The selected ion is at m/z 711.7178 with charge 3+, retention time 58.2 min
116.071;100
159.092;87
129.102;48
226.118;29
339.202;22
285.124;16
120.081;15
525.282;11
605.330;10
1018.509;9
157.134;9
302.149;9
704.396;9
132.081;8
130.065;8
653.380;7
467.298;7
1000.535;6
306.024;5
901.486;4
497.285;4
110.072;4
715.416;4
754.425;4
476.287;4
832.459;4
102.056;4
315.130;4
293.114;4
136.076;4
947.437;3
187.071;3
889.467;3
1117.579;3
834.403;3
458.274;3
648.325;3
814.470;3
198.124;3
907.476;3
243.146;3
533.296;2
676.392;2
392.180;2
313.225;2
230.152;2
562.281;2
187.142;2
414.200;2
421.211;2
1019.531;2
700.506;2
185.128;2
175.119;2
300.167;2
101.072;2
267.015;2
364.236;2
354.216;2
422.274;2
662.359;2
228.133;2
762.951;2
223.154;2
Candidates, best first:
- ALKYEVQGEVFTKPQLWP (very strong)
Matched intensity: 70% | Protein: C-reactive protein (CRP, P02741) | Protein's organism: Homo sapiens | Precursor neutral mass: 2132.132 Da | Order not fixed by the main ion series: A1-L2, F11-L16
Annotated peaks:
m/z 116.07: y(1)
m/z 302.15: y(2)
m/z 185.13: b(2)
m/z 313.23: b(3)
m/z 476.29: b(4)
m/z 605.33: b(5)
m/z 704.40: b(6)
m/z 832.46: b(7)
m/z 889.47: b(8)
m/z 1018.51: b(9)
m/z 1117.58: b(10)
m/z 525.28: y(4)-H2O
m/z 458.27: b(4)-H2O
m/z 1000.54: b(17)-H2O++
m/z 157.13: a(2)
m/z 187.07: internal GE
m/z 198.12: internal PQ-CO
m/z 226.12: internal PQ
m/z 228.13: internal VQ
m/z 293.11: internal YE
m/z 315.13: internal QGE
m/z 339.20: internal PQL
m/z 354.22: internal KPQ
m/z 392.18: internal YEV
m/z 414.20: internal EVQG
m/z 421.21: internal KYE
m/z 467.30: internal KPQL
m/z 101.07: imm(Q)
m/z 102.06: imm(E)
m/z 120.08: imm(F)
m/z 136.08: imm(Y)
m/z 159.09: imm(W)

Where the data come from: Sample source (organism): Homo sapiens. The sample: run type: fraction series; material: kidney cortex biopsy, pooled; fraction: gel slice 20. Proteins were cut into peptides with trypsin. The experiment used Q Exactive HF as its mass spectrometer.